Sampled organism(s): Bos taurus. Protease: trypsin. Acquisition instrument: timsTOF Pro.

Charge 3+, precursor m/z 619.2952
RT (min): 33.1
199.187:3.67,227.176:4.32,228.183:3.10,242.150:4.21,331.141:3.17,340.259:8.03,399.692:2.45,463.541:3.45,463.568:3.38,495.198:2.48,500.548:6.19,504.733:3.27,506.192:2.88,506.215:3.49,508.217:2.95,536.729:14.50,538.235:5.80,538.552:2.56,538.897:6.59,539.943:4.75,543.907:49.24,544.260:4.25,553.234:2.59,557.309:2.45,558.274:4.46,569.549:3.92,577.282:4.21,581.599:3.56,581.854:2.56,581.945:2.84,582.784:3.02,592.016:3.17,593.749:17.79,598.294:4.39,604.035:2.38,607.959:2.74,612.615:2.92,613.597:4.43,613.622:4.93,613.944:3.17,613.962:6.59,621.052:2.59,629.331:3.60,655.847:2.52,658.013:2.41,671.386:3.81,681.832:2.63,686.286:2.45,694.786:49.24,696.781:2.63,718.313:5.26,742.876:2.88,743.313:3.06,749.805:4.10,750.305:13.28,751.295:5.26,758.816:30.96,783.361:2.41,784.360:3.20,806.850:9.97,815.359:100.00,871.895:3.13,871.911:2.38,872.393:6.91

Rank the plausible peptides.
1. LIIQW[+15.9949]NGPESNHM[+15.9949]ER (probable)

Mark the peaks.
227.176,b2
242.150,int. IQ
331.141,int. QW[+15.9949]
340.259,b3
506.215,y12+++
508.217,y8++
536.729,y9++
543.907,y13+++
557.309,int. IIQW[+15.9949]
581.599,y14+++
593.749,y10++
613.622,parent-NH3+++
694.786,y11++
749.805,y12-H2O++
750.305,y12-NH3++
758.816,y12++
783.361,y13-CH4SO++
806.850,y13-NH3++
815.359,y13++
871.895,y14++